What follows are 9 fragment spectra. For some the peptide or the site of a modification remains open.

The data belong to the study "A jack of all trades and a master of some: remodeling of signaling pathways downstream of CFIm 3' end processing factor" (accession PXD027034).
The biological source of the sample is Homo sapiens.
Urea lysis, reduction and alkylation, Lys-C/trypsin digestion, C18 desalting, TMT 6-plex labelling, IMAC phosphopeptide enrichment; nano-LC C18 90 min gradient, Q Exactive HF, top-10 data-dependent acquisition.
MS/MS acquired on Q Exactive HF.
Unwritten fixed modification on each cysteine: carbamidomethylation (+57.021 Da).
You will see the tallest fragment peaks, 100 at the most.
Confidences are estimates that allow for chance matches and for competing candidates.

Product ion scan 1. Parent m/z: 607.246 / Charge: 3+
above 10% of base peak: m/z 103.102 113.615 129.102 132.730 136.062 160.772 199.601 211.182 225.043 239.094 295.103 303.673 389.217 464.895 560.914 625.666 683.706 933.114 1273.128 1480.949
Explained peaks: -
Candidate peptides: no peptide assigned

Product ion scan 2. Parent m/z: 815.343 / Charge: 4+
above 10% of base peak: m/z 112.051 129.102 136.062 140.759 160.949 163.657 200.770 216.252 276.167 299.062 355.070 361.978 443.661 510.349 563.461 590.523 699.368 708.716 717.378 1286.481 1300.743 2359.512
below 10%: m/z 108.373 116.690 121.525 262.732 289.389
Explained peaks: -
Candidate peptides: no reliable match

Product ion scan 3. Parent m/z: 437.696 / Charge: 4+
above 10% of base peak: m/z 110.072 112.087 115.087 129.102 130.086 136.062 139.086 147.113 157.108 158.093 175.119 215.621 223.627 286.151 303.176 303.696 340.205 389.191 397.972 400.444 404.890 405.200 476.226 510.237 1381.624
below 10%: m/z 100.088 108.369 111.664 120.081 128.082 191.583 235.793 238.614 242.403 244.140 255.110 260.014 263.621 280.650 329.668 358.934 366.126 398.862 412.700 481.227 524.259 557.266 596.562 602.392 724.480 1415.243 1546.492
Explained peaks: -
Candidate peptides: no reliable match

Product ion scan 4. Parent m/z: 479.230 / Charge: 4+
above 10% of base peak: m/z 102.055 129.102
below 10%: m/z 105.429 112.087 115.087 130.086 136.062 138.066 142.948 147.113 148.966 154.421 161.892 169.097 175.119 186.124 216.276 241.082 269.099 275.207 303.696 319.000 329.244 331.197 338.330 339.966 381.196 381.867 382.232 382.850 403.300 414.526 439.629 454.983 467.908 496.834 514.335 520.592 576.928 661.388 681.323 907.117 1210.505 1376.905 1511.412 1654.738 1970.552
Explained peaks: -
Candidate peptides: unassigned

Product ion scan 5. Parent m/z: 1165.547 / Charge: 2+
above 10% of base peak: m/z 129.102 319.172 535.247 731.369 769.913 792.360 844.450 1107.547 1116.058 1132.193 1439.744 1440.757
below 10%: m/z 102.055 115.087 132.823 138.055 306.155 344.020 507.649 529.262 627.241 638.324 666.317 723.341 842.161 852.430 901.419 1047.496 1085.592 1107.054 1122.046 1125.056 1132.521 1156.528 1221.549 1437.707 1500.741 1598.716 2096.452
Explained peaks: -
Candidate peptides: unidentified

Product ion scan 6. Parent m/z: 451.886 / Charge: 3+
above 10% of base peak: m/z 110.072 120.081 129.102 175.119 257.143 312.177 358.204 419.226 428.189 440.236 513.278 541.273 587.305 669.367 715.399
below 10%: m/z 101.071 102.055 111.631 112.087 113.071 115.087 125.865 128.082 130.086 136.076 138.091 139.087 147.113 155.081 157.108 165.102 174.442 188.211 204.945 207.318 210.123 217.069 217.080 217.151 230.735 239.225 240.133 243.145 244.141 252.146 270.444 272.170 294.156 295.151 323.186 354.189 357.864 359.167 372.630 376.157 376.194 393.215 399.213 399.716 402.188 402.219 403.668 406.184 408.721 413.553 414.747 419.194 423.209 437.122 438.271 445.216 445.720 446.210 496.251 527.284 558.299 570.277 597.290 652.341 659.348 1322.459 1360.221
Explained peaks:
* 587.31 = y4
* 419.23 = p-H3PO4+++
* 541.27 = b5-H3PO4
* 175.12 = y1
* 440.24 = y3
* 428.19 = b4-H3PO4
* 120.08 = imm(F)
* 669.37 = b6-H3PO4
* 312.18 = y2
* 110.07 = imm(H)
* 715.40 = y5
* 358.20 = y5++
* 359.17 = b3
* 408.72 = b7-H3PO4++
* 112.09 = imm(R-NH3)
* 294.16 = y4++
* 157.11 = y1-H2O
* 570.28 = y4-NH3
* 423.21 = y3-NH3
* 295.15 = y2-NH3
* 414.75 = y6++
* 101.07 = imm(Q)
* 446.21 = p-NH3+++
* 244.14 = b2
Candidate peptides:
1. RSDS[Phospho]IKFQHR (99%)

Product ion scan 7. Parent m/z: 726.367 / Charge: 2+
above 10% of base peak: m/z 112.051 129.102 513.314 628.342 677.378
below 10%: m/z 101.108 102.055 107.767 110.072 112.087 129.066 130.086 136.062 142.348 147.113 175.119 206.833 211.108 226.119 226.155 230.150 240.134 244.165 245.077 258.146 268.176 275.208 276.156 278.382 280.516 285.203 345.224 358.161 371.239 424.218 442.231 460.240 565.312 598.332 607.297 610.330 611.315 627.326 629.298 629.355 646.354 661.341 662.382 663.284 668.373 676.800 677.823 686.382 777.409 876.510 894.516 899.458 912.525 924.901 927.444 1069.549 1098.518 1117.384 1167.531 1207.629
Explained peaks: -
Candidate peptides: no reliable match

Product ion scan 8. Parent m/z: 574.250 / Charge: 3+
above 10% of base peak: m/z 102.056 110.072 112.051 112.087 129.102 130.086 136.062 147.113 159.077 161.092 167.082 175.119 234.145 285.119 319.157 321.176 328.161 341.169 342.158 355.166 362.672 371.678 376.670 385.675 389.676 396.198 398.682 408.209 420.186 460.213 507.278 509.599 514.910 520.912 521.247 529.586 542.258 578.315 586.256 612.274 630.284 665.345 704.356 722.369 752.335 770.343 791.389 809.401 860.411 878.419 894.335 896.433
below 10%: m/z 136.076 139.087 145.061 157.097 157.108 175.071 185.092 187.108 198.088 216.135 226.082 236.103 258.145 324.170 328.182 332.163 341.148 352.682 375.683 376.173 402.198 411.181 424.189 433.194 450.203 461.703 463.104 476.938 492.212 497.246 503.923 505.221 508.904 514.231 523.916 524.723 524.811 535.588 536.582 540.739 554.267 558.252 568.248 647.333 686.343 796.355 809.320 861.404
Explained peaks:
* 328.16 = b3-NH3
* 722.37 = y8
* 809.40 = y9
* 129.10 = y1-H2O
* 408.21 = y4
* 630.28 = b6-H3PO4
* 507.28 = y5
* 665.35 = y7
* 578.32 = y6
* 896.43 = y10
* 321.18 = y3
* 147.11 = y1
* 234.15 = y2
* 130.09 = y1-NH3
* 791.39 = y9-H2O
* 704.36 = y8-H2O
* 167.08 = int. PS-H2O
* 396.20 = y9-H2O++
* 112.09 = imm(R-NH3)
* 159.08 = int. SA
* 878.42 = y10-H2O
* 894.34 = b8-H2O
* 460.21 = b4
* 161.09 = y3++
* 216.14 = y2-H2O
* 145.06 = int. SG
* 497.25 = y11++
* 568.25 = p-H2O+++
* 157.10 = int. PS-CO
* 187.11 = int. VS
* 647.33 = y7-H2O
* 185.09 = int. PS
* 352.68 = y8-H2O++
* 258.15 = int. SAV
* 324.17 = y7-H2O++
* 175.07 = int. SS
Candidate peptides:
1. TSRDTS[Phospho]PSSGSAVSSSK (55%)
2. TSRDT[Phospho]SPSSGSAVSSSK (40%)
The peaks do not settle the modification site.

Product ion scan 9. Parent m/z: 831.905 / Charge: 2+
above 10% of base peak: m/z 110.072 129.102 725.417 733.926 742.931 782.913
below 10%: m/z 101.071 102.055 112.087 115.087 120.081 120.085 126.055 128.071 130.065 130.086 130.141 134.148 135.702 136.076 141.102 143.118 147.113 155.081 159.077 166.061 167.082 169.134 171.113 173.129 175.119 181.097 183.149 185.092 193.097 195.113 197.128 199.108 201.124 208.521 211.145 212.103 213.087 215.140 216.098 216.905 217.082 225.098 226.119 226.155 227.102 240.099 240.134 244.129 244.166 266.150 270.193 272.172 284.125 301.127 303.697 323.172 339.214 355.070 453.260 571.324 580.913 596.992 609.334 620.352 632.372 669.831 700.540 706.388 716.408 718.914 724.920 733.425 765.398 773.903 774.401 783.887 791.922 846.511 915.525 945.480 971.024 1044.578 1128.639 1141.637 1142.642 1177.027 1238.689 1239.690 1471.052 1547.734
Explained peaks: -
Candidate peptides: no confident match